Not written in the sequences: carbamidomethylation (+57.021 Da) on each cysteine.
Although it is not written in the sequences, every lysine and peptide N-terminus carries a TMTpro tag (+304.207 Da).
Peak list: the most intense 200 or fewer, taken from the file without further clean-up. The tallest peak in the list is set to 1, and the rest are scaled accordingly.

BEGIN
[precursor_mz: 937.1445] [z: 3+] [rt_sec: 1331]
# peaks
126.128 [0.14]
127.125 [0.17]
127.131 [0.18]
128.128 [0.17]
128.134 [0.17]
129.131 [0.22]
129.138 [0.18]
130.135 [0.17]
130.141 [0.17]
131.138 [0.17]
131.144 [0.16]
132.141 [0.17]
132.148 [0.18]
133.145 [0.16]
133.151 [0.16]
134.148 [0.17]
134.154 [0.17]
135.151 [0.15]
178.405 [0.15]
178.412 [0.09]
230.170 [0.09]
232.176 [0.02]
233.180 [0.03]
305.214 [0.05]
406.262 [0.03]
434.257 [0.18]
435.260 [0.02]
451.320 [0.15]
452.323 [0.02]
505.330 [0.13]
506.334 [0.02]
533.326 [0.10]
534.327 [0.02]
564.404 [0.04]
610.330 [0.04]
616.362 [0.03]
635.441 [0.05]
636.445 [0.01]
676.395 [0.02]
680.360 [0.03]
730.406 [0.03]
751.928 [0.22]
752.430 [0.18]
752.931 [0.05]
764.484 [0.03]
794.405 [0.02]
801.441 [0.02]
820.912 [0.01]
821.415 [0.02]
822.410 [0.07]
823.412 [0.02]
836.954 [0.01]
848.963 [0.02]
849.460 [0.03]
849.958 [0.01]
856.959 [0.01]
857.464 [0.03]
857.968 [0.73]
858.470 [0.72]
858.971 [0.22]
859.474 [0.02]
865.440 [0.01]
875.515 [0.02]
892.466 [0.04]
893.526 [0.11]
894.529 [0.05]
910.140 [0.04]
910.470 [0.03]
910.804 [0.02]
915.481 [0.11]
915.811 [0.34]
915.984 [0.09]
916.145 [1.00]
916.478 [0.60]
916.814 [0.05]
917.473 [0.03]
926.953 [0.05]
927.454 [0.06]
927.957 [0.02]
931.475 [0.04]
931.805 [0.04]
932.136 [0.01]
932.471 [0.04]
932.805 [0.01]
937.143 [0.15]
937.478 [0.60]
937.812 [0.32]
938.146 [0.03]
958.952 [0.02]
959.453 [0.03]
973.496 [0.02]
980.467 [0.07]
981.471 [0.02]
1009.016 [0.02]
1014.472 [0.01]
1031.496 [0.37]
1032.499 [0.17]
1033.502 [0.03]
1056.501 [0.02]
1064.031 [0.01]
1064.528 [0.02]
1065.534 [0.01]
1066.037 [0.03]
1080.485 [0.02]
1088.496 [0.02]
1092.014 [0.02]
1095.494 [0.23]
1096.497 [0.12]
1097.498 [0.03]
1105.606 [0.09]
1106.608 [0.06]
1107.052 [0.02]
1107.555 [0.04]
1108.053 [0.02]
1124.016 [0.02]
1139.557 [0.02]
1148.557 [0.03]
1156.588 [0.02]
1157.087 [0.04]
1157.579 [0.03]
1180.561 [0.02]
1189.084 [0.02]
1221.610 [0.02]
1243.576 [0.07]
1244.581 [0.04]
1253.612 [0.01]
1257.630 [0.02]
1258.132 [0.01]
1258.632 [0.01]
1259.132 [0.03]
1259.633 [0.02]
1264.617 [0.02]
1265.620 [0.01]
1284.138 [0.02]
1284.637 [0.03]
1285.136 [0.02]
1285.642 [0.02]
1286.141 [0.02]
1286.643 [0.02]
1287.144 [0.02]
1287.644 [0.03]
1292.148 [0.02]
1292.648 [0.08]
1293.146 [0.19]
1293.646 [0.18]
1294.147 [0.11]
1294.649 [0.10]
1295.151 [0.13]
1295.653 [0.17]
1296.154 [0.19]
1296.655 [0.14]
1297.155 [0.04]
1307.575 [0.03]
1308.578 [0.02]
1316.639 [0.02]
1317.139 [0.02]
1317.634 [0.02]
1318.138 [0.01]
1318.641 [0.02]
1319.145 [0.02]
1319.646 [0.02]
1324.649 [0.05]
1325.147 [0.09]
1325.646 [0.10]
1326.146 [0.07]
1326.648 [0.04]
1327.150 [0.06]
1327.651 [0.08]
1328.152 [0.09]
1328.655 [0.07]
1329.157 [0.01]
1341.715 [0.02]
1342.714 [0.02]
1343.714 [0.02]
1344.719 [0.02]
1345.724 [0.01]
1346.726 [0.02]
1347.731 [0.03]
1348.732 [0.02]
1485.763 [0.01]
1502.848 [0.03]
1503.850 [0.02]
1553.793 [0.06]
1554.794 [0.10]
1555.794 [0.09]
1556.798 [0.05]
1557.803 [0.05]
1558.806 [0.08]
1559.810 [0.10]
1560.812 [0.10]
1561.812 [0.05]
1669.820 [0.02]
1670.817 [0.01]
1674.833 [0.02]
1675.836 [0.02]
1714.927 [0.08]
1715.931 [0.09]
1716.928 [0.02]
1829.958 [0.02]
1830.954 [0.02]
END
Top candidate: EVM(ox)NADDPDLQRPDEEAIK
Reliability: 0.99
Lower-ranked matches: nothing close
Molecular formula: C106[13C]14H195N27[15N]4O43S
Precursor mass error: +0.7 ppm
Bond coverage: 14 of 18
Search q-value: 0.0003
Protein: SNW domain-containing protein 1 (SNW1, Q13573)
Position in protein: 123-141
Organism: Homo sapiens
Peaks accounted for: 126.128 reporter ion, 127.125 reporter ion, 127.131 reporter ion, 128.128 reporter ion, 128.134 reporter ion, 129.131 reporter ion, 129.138 reporter ion, 130.135 reporter ion, 130.141 reporter ion, 131.138 reporter ion, 131.144 reporter ion, 132.141 reporter ion, 132.148 reporter ion, 133.145 reporter ion, 133.151 reporter ion, 134.148 reporter ion, 134.154 reporter ion, 135.151 reporter ion, 305.214 intact tag, 406.262 a1, 434.257 b1, 435.260 b1 iso1, 451.320 y1, 452.323 y1 iso1, 505.330 a2, 506.334 a2 iso1, 533.326 b2, 534.327 b2 iso1, 564.404 y2, 610.330 int PDLQR, 616.362 b3-64, 635.441 y3, 636.445 y3 iso1, 680.360 b3, 730.406 b4-64, 751.928 y10(2+), 752.430 y10(2+) iso1, 752.931 y10(2+) iso2, 764.484 y4, 794.405 b4, 801.441 b5-64, 848.963 y12-18(2+), 849.460 y12-17(2+), 849.958 y12-17(2+) iso1, 857.968 y12(2+), 858.470 y12(2+) iso1, 858.971 y12(2+) iso2, 859.474 y12(2+) iso3, 865.440 b5, 875.515 y5-18, 893.526 y5, 894.529 y5 iso1, 915.481 y13(2+), 915.811 precursor-64(3+), 915.984 y13(2+) iso1, 916.145 precursor-64(3+) iso1, 916.478 precursor-64(3+) iso2, 916.814 precursor-64(3+) iso3, 931.475 precursor-17(3+), 931.805 precursor-17(3+) iso1, 932.136 precursor-17(3+) iso2, 932.471 precursor-17(3+) iso3, 937.143 precursor(3+), 958.952 b14(2+), 959.453 b14(2+) iso1, 980.467 b6, 981.471 b6 iso1, 1014.472 b15-18(2+), 1031.496 b7-64, 1032.499 b7-64 iso1, 1033.502 b7-64 iso2, 1095.494 b7, 1096.497 b7 iso1, 1097.498 b7 iso2, 1105.606 y7, 1106.608 y7 iso1, 1243.576 b9-64, 1244.581 b9-64 iso1, 1307.575 b9, 1308.578 b9 iso1, 1502.848 y10, 1503.850 y10 iso1, 1714.927 y12, 1715.931 y12 iso1, 1716.928 y12 iso2, 1829.958 y13, 1830.954 y13 iso1

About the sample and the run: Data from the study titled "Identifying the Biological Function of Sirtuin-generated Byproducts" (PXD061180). The sample was obtained from Homo sapiens. For digestion, trypsin was used. The spectra come from Orbitrap Fusion Lumos, and fragmentation was by HCD.